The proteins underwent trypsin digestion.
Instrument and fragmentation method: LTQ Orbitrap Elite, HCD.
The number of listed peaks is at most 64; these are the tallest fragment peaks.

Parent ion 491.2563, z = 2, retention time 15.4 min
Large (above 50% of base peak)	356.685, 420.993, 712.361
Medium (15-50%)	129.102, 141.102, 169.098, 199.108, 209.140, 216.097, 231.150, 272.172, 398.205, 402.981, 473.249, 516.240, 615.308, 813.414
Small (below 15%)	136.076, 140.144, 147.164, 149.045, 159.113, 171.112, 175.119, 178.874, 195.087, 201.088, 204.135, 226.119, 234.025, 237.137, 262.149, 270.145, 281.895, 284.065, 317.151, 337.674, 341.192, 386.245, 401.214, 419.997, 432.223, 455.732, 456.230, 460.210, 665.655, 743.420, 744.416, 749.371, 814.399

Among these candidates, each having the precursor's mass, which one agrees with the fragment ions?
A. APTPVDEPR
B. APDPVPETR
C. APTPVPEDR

A.

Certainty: 0.99
Annotation:
ion	m/z
y1	175.119
y2	272.172
y3	401.214
y4	516.240
y5	615.308
y6	712.361
y6++	356.685
y7	813.414
y8++	455.732
b2	169.098
b3	270.145
y7-H2O++	398.205
a2	141.102
internal PT-CO	171.112
internal PT	199.108